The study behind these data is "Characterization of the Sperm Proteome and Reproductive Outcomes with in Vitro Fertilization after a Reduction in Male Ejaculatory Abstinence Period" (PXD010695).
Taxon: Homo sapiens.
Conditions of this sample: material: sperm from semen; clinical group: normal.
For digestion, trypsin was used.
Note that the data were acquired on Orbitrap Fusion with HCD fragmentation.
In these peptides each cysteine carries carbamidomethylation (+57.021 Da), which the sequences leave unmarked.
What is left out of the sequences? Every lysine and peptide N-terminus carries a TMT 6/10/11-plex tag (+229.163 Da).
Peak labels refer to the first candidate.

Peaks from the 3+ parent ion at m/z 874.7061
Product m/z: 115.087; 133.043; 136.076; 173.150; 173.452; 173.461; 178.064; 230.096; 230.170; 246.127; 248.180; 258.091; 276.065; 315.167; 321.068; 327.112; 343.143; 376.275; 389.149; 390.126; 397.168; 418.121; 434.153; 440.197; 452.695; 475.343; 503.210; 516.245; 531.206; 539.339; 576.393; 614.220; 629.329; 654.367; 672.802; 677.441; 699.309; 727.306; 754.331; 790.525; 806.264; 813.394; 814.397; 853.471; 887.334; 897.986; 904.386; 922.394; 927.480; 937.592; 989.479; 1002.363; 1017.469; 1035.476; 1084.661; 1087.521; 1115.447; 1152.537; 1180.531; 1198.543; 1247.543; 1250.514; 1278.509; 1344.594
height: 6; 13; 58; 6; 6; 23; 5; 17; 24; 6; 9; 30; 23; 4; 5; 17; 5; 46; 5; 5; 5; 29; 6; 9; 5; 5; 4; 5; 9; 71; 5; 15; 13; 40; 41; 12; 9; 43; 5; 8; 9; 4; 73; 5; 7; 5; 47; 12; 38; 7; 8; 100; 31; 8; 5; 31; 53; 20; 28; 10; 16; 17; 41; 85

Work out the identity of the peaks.
376.275 y1+, 539.339 y2+, 654.367 y3+, 814.397 y4+, 927.480 y5+, 1087.521 y6+, 1247.543 y7+, 1344.594 y8+, 672.802 y8++, 754.331 y9++, 397.168 b1+, 614.220 b3+, 727.306 b4+, 887.334 b5+, 1002.363 b6+, 1115.447 b7+, 1278.509 b8+, 516.245 b3-H3PO4+, 629.329 b4-H3PO4+, 904.386 b6-H3PO4+, 1017.469 b7-H3PO4+, 1180.531 b8-H3PO4+, 699.309 a4+, 1250.514 a8+, 230.096 int. PC-CO, 258.091 int. PC, 276.065 int. CD, 321.068 int. CC, 389.149 int. LCD, 418.121 int. PCC, 434.153 int. CCL, 531.206 int. PCCL, 806.264 int. PCCLCD, 133.043 Imm-C(cam), 136.076 Imm-Y, 230.170 intact tag

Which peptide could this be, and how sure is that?
S(ph)CGLCDLYPCCLCDYK (0.99)

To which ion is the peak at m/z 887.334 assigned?
Peak at m/z 887.334, assigned b5+: the first 5 residues (SCGLC), charge 1+.

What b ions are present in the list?
b1, b3, b4, b5, b6, b7 and b8.

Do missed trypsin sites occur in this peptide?
It has none.